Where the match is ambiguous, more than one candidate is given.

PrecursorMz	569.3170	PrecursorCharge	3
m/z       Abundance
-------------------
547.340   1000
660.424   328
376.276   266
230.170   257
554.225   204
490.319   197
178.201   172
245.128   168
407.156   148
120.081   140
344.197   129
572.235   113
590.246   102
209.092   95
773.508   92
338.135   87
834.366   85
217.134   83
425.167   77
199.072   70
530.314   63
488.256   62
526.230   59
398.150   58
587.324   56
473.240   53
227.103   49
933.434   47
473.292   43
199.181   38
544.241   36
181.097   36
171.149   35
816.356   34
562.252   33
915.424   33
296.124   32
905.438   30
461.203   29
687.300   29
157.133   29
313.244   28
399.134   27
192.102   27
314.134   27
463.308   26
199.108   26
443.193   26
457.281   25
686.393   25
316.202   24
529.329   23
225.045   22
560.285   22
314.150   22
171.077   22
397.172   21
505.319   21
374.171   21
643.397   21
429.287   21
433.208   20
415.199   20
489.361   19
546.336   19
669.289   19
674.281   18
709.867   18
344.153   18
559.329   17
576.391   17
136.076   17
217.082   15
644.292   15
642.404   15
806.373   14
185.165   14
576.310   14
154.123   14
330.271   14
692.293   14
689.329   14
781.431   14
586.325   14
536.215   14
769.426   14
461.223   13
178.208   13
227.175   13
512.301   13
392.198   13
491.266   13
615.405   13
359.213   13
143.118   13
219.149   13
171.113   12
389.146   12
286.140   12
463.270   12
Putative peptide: EPESFPFVILGNK(+229.16)
Confidence in the match: 0.99
Mods: a TMT 6/10/11-plex tag on K13; Matched intensity: 69%; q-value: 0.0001; Precursor neutral mass: 1704.929 Da
Assignments:
m/z 547.34: y3
m/z 660.42: y4
m/z 376.28: y1
m/z 230.17: intact tag
m/z 490.32: y2
m/z 245.13: internal-FP
m/z 120.08: F immonium
m/z 344.20: internal-PFV
m/z 572.24: b5-H2O
m/z 590.25: b5
m/z 209.09: b2-H2O
m/z 773.51: y5
m/z 338.14: b3-H2O
m/z 834.37: b7
m/z 217.13: internal-FP-CO
m/z 425.17: b4-H2O
m/z 199.07: internal-ES-H2O
m/z 530.31: y3-NH3
m/z 227.10: b2
m/z 933.43: b8
m/z 473.29: y2-NH3
m/z 199.18: internal-IL-CO
m/z 816.36: b7-H2O
m/z 562.25: a5
m/z 915.42: b8-H2O
m/z 296.12: internal-PES-H2O
m/z 905.44: a8
m/z 461.20: internal-PESF
m/z 687.30: b6
m/z 314.13: internal-PES
m/z 199.11: a2
m/z 457.28: internal-PFVI
m/z 529.33: y3-H2O
m/z 643.40: y4-NH3
m/z 669.29: b6-H2O
m/z 217.08: internal-ES
m/z 806.37: a7
m/z 227.18: internal-IL
m/z 392.20: internal-FPF
m/z 491.27: internal-FPFV
m/z 143.12: internal-LG-CO
m/z 171.11: internal-LG

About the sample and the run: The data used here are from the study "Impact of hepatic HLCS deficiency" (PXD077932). Sample organism: Mus musculus. Study of how liver-specific loss of the biotin ligase Hlcs, which removes all biotin-dependent carboxylation, changes the liver proteome. Livers of 24 h fasted Hlcs floxed mice injected with eGFP (control) or iCre virus were pooled in one TMT 10-plex set and fractionated into 24 fractions. Experimental condition: run type: fraction series; material: liver; genotype: Hlcs floxed; time: 24 h fasted; tmt mix: eGFP-injected control and iCre-injected Hlcs liver knockout; fraction: 5. Digestion of the proteins employed trypsin. The instrument was Orbitrap Fusion Lumos, and the fragmentation method was HCD.